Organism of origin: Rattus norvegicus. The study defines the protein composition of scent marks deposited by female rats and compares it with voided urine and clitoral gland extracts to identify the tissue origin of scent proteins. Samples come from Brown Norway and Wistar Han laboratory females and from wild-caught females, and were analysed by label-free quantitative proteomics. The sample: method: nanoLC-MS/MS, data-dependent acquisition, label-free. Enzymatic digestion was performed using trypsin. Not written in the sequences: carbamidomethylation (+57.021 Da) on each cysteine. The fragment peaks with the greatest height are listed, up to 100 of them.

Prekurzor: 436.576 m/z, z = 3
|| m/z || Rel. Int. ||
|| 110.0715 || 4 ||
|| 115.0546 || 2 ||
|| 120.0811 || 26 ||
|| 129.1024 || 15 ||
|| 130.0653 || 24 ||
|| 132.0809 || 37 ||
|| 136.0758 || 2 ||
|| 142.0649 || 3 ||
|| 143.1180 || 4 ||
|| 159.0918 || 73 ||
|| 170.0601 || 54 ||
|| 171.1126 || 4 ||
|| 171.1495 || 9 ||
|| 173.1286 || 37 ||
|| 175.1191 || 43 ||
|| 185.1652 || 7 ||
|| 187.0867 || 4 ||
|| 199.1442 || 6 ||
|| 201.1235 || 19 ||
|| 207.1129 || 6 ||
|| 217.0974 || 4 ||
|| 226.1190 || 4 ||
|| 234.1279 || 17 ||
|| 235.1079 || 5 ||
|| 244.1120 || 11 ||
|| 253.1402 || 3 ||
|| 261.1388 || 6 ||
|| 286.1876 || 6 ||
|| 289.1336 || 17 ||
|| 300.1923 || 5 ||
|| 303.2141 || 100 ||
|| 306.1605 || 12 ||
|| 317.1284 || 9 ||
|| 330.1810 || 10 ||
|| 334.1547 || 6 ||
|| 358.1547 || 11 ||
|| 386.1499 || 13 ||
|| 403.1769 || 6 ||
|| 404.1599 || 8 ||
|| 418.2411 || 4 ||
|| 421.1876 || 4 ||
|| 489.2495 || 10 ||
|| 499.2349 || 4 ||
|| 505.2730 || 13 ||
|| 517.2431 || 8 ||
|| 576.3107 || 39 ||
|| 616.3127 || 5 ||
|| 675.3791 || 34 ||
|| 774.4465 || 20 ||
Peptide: WFSIVVASDKR, secure, 99%
Mods: none
Molecular formula: C61H94N16O16
Matched intensity: 63%
Bond coverage: 9 of 10
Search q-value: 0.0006
Precursor neutral mass: 1306.706 Da
Order not fixed by the main ion series: W1-F2
Identified fragments:
Imm-F 120.0811
internal VA-CO 143.1180
Imm-W 159.0918
internal VA 171.1126
internal VV-CO 171.1495
internal SI-CO 173.1286
y1 175.1191
internal VV 199.1442
internal SI 201.1235
internal FS-CO 207.1129
internal FS-H2O 217.0974
internal FS 235.1079
y4²⁺ 253.1402
y2-NH3 286.1876
internal SIV 300.1923
y2 303.2141
a2 306.1605
b2 334.1547
b3-H2O 403.1769
y3 418.2411
b3 421.1876
y4 505.2730
y5 576.3107
y6 675.3791
y7 774.4465